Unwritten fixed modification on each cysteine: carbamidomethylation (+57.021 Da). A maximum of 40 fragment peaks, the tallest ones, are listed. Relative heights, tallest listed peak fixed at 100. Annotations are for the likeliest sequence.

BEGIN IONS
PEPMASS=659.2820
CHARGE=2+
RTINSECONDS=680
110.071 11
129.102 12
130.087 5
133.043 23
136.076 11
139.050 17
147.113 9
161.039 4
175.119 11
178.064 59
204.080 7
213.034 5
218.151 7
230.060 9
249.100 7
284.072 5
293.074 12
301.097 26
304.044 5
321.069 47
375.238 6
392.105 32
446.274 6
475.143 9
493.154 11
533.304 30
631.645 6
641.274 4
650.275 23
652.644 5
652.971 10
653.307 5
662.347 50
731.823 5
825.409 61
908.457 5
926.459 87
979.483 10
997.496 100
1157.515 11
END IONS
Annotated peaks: [(175.119, "y1"), (375.238, "y3"), (446.274, "y4"), (533.304, "y5"), (662.347, "y6"), (825.409, "y7"), (926.459, "y8"), (997.496, "y9"), (321.069, "b2"), (392.105, "b3"), (493.154, "b4"), (979.483, "y9-H2O"), (475.143, "b4-H2O"), (133.043, "a1"), (293.074, "a2"), (650.275, "precursor-H2O(2+)"), (136.076, "Imm-Y")]
Candidate peptides: {"CCATYESASLR": "confident"}
Modified residues: only the fixed ones
Monoisotopic mass: 1316.5489 Da
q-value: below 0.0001
Measured neutral mass: 1316.549 Da

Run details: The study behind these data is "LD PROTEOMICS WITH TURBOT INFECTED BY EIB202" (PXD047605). Biological source: Scophthalmus maximus. Experimental condition: material: liver lipid droplets; time: 48 hours post-injection; treatment: PBS injection (control). Digestion enzyme: trypsin. The fragmentation method was HCD, and the measurements were made on Q Exactive HF.